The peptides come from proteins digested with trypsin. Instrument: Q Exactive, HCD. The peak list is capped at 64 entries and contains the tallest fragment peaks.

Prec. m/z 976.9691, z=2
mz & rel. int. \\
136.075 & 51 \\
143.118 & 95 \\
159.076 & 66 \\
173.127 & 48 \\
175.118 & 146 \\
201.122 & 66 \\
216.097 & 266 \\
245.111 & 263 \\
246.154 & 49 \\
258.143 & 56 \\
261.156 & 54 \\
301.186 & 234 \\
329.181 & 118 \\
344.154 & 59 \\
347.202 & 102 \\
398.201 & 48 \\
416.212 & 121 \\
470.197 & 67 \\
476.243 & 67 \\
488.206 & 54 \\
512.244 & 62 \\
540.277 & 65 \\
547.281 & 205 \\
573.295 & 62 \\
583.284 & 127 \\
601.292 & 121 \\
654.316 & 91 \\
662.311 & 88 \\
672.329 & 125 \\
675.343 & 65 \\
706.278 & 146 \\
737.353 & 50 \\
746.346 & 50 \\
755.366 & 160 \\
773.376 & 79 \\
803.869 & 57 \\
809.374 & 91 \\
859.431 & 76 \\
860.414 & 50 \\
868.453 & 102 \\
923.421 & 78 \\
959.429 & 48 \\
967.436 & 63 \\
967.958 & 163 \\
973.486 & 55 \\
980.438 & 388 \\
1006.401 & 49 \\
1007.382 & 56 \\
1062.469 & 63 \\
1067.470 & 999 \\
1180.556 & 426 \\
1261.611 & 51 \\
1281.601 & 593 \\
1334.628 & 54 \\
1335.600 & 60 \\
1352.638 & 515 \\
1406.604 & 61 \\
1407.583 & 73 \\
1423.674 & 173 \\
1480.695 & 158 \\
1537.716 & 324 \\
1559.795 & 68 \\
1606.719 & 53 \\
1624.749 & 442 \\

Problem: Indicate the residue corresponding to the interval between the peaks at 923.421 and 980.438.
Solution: gap=57.017; residue=glycine (G); residue mass=57.021

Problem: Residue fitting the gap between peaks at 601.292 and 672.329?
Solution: The difference is 71.037, which corresponds to alanine (A), residue mass 71.037.

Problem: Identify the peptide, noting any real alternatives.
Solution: SAGISGGAATISGNFDAETAR
Confidence: 0.99

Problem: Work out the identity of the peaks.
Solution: 1067.470 [y10]; 1281.601 [y12]; 1352.638 [y13]; 1624.749 [y17]; 1180.556 [y11]; 980.438 [y9]; 1537.716 [y16]; 216.097 [b3]; 301.186 [a4]; 547.281 [y5]; 1423.674 [y14]; 967.958 [precursor-H2O++]; 755.366 [b10-H2O]; 1480.695 [y15]; 175.118 [y1]; 583.284 [b8-H2O]; 672.329 [b9]; 416.212 [b5]; 601.292 [b8]; 329.181 [b4]; 347.202 [y3]; 868.453 [b11-H2O]; 809.374 [y7]; 654.316 [b9-H2O]; 662.311 [y6]; 773.376 [b10]; 923.421 [y8]; 476.243 [y4]; 159.076 [b2]; 201.122 [internal-IS]; 573.295 [a8]; 512.244 [b7-H2O]; 1335.600 [y13-NH3]; 803.869 [y17-H2O++]; 258.143 [internal-GIS]; 973.486 [b12]; 1334.628 [y13-H2O]; 1606.719 [b18]; 860.414 [y18-H2O++]; 246.154 [y2]; 398.201 [b5-H2O]; 173.127 [internal-IS-CO]

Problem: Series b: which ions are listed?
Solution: b2, b3, b4, b5, b8, b9, b10, b12 and b18.